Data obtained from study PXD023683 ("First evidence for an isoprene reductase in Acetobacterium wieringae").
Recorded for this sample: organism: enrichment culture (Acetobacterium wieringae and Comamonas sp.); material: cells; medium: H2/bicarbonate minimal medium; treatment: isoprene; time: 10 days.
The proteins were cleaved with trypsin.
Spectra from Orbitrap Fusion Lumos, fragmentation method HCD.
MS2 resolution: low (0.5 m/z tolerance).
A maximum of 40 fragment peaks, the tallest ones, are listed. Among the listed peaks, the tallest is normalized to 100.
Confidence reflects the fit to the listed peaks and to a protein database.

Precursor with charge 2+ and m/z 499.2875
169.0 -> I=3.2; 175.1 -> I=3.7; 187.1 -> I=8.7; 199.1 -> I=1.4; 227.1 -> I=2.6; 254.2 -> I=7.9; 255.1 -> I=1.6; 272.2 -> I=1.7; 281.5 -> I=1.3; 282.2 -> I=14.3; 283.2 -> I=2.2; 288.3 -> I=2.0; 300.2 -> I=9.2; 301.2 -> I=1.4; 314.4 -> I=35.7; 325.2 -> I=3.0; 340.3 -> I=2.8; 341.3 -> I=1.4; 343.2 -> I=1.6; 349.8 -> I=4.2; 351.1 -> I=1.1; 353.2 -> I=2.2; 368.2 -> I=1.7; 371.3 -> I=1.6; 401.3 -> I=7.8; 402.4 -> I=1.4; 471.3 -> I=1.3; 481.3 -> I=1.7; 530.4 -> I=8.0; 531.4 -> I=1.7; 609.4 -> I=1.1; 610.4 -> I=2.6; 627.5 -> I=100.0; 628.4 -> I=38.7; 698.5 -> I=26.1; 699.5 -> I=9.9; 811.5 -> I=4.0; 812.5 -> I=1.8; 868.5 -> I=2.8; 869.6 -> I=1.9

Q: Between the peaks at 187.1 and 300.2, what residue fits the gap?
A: Gap 113.1: leucine or isoleucine (L/I), residue mass 113.1.

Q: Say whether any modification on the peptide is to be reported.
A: The answer is no.

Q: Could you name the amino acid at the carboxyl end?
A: It is arginine (R).

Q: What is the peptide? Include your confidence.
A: EGLAPELIR
Posterior probability: 99%

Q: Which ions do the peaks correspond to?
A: y1 (175.1); y2 (288.3); y3 (401.3); y4 (530.4); y5 (627.5); y5(2+) (314.4); y6 (698.5); y6(2+) (349.8); y7 (811.5); y8 (868.5); b2 (187.1); b3 (300.2); b4 (371.3); y5-NH3 (610.4); b2-H2O (169.0); b3-H2O (282.2); b4-H2O (353.2); y3 isotope (402.4); y4 isotope (531.4); y5 isotope (628.4); y6 isotope (699.5); y7 isotope (812.5); y8 isotope (869.6)

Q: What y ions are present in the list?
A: y1, y2, y3, y4, y5, y6, y7 and y8.

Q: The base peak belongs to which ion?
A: m/z 627.5 is y5: the last 5 residues (PELIR), charge 1+.